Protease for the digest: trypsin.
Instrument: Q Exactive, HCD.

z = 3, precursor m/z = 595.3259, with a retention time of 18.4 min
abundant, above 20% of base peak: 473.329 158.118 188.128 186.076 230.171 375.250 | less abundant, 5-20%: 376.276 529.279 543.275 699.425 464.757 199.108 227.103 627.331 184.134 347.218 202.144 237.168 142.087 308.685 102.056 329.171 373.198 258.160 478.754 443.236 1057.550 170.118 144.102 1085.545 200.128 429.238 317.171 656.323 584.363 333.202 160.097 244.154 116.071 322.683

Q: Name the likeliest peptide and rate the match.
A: [TMT6plex]-EREPGSAEPEPK[TMT6plex]
Estimated confidence: 99%

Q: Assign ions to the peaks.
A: 102.056 (immonium E); 230.171 (intact tag); 237.168 (y2++); 258.160 (b2++); 322.683 (b3++); 376.276 (y1); 443.236 (b6++); 473.329 (y2); 478.754 (b7++); 543.275 (b8++); 584.363 (y3-H2O); 627.331 (b3-NH3); 656.323 (b10++); 699.425 (y4); 1057.550 (a8); 1085.545 (b8)

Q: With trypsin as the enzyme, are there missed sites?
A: It contains 1, located after R2.

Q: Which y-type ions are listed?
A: y1, y2 and y4.

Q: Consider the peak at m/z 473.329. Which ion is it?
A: The annotation at m/z 473.329 is y2, which stands for the last 2 residues (PK), charge 1+.

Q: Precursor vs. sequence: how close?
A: Calculation gives m/z 595.3245, hence an error of +2.3 ppm.